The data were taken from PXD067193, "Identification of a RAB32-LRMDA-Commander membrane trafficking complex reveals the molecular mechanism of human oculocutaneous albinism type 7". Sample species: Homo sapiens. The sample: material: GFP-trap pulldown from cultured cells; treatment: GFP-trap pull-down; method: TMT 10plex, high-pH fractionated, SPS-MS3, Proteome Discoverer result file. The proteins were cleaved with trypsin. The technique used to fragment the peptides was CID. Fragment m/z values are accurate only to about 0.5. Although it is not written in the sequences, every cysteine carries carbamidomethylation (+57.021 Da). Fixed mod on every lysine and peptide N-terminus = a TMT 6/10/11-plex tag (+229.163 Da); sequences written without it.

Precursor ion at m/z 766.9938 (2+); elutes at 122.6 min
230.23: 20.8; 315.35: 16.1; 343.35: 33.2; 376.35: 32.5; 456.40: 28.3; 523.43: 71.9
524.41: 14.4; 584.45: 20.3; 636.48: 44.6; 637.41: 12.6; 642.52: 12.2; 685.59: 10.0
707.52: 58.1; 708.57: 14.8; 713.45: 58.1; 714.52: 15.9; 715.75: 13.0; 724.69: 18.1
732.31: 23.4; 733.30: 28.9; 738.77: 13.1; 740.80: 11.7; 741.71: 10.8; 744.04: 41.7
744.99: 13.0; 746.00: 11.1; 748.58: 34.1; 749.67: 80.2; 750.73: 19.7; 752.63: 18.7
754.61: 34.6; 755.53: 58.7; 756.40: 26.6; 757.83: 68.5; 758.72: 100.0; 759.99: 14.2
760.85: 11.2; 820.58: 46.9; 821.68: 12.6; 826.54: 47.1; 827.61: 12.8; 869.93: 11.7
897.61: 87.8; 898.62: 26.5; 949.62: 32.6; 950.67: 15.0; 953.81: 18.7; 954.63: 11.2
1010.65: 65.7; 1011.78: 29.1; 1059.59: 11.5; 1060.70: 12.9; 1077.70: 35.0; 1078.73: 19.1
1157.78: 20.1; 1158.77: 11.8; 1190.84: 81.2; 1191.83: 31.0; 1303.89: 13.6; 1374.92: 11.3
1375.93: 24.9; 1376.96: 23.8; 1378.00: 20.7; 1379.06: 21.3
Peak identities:
315.35  a1+
343.35  b1+
376.35  y1+
456.40  b2+
523.43  y2+
524.41  y2+ isotope
584.45  b3+
636.48  y3+
637.41  y3+ isotope
707.52  y4+
708.57  y4+ isotope
713.45  b4+
714.52  b4+ isotope
757.83  precursor-H2O++
820.58  y5+
821.68  y5+ isotope
826.54  b5+
827.61  b5+ isotope
897.61  b6+
898.62  b6+ isotope
949.62  y6+
950.67  y6+ isotope
1010.65  b7+
1011.78  b7+ isotope
1060.70  y7-NH3+
1077.70  y7+
1078.73  y7+ isotope
1157.78  b8+
1158.77  b8+ isotope
1190.84  y8+
1191.83  y8+ isotope
Candidate sequences:
1. IIQELAIFK, probability 99%
Modifications: only the fixed ones
Precursor mass error: -0.8 ppm
Matched intensity: 58%
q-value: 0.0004
Protein match: Sacsin (SACS, Q9NZJ4)
Stretches of unproven order: none